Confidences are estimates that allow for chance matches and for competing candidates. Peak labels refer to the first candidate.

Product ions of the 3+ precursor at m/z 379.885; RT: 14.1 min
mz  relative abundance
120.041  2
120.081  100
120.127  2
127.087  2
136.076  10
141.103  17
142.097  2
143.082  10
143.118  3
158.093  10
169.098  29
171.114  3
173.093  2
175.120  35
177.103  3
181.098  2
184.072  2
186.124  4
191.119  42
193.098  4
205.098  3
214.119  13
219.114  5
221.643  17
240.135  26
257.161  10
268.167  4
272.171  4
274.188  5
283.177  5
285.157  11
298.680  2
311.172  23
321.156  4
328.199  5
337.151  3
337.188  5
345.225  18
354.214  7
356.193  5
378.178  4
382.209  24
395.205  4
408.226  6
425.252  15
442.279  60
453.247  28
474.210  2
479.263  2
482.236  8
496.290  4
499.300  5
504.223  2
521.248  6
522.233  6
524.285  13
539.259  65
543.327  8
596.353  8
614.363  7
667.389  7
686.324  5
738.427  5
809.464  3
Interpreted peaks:
175.120,y1
274.188,y2
345.225,y3
442.279,y4
221.643,y4²⁺
543.327,y5
614.363,y6
169.098,b2
240.135,b3
311.172,b4
382.209,b5
453.247,b6
524.285,b7
158.093,y1-NH3
257.161,y2-NH3
328.199,y3-NH3
425.252,y4-NH3
596.353,y6-H2O
298.680,y6-H2O²⁺
667.389,y7-H2O
738.427,y8-H2O
809.464,y9-H2O
141.103,a2
283.177,a4
354.214,a5
496.290,a7
143.082,int. AA
143.118,int. AV-CO
171.114,int. AV
173.093,int. AT
214.119,int. AAA
268.167,int. PAV
285.157,int. AAAA
ID: PAAAAAAATPAVR 99%
Mods: none
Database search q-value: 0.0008
Species: Homo sapiens
Order not fixed by the main ion series: P1-A2

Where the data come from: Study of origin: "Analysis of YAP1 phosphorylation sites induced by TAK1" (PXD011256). The sample under study is from Homo sapiens. Sample details: strain: HEK293T; material: cells; genotype: Flag-YAP with HA-TAK1 overexpression; extract: anti-Flag immunoprecipitate (YAP). The digesting enzyme was trypsin. Note that the data were acquired on LTQ Orbitrap Elite with HCD fragmentation.